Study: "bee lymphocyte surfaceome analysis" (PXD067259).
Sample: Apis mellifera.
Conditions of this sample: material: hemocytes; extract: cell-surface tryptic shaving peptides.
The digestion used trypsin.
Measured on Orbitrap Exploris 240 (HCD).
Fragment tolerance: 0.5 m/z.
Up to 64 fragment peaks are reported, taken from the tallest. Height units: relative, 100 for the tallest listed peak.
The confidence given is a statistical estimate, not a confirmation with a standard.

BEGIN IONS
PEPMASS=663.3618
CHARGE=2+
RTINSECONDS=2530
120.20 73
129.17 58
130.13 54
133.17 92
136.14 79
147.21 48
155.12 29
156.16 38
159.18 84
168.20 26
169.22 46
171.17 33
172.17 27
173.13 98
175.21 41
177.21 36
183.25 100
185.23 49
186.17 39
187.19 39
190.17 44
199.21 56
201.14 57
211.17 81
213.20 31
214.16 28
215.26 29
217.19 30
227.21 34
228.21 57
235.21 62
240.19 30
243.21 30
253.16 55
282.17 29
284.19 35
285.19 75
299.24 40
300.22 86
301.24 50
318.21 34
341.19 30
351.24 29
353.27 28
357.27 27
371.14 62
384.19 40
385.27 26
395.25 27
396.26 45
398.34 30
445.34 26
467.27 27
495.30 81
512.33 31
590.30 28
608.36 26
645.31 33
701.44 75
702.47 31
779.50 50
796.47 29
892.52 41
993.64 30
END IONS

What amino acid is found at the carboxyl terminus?
Asparagine, i.e. N.

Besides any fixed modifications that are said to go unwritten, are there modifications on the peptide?
No.

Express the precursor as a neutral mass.
The m/z less the proton mass (1.00728), all multiplied by 2, is 1324.709 Da.

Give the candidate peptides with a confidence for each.
QGLNVLGNIVQGN (confidence 0.99)

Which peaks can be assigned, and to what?
133.17  y1
190.17  y2
318.21  y3
701.44  y7
299.24  b3
512.33  b5
796.47  b8
300.22  y3-18
168.20  b2-18
282.17  b3-17
395.25  b4-18
495.30  b5-17
608.36  b6-17
702.47  y7 isotope